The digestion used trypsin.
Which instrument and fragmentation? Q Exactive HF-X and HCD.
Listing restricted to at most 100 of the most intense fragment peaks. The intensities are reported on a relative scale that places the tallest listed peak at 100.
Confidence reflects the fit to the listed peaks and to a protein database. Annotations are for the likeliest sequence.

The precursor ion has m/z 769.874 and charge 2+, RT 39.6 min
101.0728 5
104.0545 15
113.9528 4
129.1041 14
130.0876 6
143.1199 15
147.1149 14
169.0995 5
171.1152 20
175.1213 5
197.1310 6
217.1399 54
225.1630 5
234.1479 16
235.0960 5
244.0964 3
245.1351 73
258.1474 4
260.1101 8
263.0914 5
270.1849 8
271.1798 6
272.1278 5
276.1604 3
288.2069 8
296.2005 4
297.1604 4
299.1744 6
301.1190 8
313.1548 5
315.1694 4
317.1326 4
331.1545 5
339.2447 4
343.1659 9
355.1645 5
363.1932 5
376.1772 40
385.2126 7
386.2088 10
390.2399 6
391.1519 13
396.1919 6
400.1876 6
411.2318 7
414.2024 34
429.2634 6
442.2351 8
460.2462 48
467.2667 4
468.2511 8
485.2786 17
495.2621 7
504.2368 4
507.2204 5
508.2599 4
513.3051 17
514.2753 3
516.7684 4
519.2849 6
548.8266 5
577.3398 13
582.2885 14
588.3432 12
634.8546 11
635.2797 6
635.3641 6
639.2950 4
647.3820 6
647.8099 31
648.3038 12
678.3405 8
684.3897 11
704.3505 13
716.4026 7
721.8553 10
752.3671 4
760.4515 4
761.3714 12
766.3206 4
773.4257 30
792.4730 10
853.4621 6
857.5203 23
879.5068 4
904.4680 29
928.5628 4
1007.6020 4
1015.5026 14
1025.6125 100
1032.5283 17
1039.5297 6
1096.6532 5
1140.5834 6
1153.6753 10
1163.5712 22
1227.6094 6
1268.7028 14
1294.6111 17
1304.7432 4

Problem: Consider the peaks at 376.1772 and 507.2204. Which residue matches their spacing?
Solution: Gap of 131.0432 observed, consistent with residue mass 131.0405 for methionine (M).

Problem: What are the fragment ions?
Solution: 147.1149 y1, 276.1604 y2, 363.1932 y3, 460.2462 y4, 588.3432 y5, 716.4026 y6, 773.4257 y7, 904.4680 y8, 1032.5283 y9, 516.7684 y9^2, 1163.5712 y10, 582.2885 y10^2, 1294.6111 y11, 647.8099 y11^2, 704.3505 y12^2, 245.1351 b2, 376.1772 b3, 507.2204 b4, 635.2797 b5, 766.3206 b6, 129.1041 y1-18, 130.0876 y1-17, 258.1474 y2-18, 442.2351 y4-18, 1015.5026 y9-17, 508.2599 y9-17^2, 639.2950 y11-17^2, 217.1399 a2, 235.0960 internal MM-28, 260.1101 internal MQ, 263.0914 internal MM, 317.1326 internal QMG, 391.1519 internal MMQ, 504.2368 internal LMMQ, 101.0728 imm Q, 104.0545 imm M

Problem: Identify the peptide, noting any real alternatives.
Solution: MLMMQMGQKPSEK
Reliability: 0.99
Looks chimeric with: GLVDGAPAPIKEGVSK (2+), giving 171.1152 b2, 234.1479 y2, 270.1849 b3, 385.2126 b4, 390.2399 y4, 519.2849 y5, 647.3820 y6, 857.5203 y8, 928.5628 y9, 1025.6125 y10, 1096.6532 y11, 1153.6753 y12, 1268.7028 y13, 1304.7432 b14